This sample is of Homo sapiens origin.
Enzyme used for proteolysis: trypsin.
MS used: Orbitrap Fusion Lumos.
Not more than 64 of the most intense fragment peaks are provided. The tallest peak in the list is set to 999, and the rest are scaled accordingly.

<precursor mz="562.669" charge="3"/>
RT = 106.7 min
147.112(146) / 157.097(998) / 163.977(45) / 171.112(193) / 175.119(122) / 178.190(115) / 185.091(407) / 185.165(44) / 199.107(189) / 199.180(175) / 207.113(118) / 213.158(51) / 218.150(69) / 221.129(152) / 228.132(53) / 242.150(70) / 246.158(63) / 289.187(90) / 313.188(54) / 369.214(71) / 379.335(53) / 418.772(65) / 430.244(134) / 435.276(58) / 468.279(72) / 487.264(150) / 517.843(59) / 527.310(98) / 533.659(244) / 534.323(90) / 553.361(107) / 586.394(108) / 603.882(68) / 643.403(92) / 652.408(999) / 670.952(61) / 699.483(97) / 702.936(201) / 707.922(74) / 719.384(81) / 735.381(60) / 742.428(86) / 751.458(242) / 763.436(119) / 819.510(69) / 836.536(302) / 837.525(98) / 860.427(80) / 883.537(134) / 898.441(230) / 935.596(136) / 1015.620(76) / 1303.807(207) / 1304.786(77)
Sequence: SPPTPTGLVHLVVVAAK [secure]
Theoretical neutral mass: 1684.9876 Da | Cleavages seen: 13 of 16 | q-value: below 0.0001 | Source protein: Uncharacterized protein KIAA2013 (KIAA2013, Q8IYS2) | Species: Homo sapiens
Assigned peaks: y13++ (652.41) | a2 (157.10) | b2 (185.09) | y8 (836.54) | y16+++ (533.66) | y15++ (751.46) | y13 (1303.81) | y14++ (702.94) | int GL (171.11) | int PT (199.11) | y1 (147.11) | y9 (935.60) | y6 (586.39) | y11++ (553.36) | y7 (699.48) | y13-H2O++ (643.40) | y3 (289.19) | int PTGLV (468.28) | int PTGL (369.21) | int VAA (242.15) | y8-NH3 (819.51) | y2 (218.15) | y12++ (603.88) | y8++ (418.77) | int LV (213.16) | int LV-CO (185.17)